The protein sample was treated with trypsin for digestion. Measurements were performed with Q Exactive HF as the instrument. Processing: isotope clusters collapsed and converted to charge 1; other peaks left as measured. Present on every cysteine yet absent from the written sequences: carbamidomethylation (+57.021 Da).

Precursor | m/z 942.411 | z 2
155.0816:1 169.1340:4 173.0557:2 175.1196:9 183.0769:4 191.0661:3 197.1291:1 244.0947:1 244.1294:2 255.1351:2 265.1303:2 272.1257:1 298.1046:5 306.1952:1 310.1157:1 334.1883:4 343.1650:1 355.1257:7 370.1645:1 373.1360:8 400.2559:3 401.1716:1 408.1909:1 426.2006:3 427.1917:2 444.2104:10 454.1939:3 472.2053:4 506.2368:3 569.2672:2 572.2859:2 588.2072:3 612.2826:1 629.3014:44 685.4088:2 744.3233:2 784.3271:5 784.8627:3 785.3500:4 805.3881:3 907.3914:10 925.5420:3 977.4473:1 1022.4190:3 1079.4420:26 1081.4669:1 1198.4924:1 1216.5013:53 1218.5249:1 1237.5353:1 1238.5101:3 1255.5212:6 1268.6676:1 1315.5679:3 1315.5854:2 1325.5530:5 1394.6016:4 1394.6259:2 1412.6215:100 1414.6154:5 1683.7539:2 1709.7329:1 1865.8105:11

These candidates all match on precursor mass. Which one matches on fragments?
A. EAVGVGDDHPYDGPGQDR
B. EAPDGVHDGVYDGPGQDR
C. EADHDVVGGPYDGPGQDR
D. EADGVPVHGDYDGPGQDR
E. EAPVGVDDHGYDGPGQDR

D - EADGVPVHGDYDGPGQDR. The b and y ions that match come to 9 for A, 12 for B, 10 for C, 17 for D and 10 for E.

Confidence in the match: 0.99
Fragment ions:
y13	1412.6215
y11	1216.5013
y6	629.3014
y10	1079.4420
y8	907.3914
a5	444.2104
y1	175.1196
b4	373.1360
b4-18	355.1257
b12	1255.5212
b3-18	298.1046
int(PVH)	334.1883
b5	472.2053
b2-18	183.0769
y13-18	1394.6016
int(VP-28)	169.1340
y15(2+)	784.8627
y12	1315.5679
b8	805.3881
y9	1022.4190
int(PVHGD)	506.2368
b5-18	454.1939
y5	572.2859
y7	744.3233
y16	1683.7539
int(DG)	173.0557
int(QD)	244.0947
int(DGV)	272.1257
int(GP)	155.0816
b10	977.4473
int(HGD)	310.1157
int(ADGV)	343.1650
y6-17	612.2826
int(VP)	197.1291
y11-18	1198.4924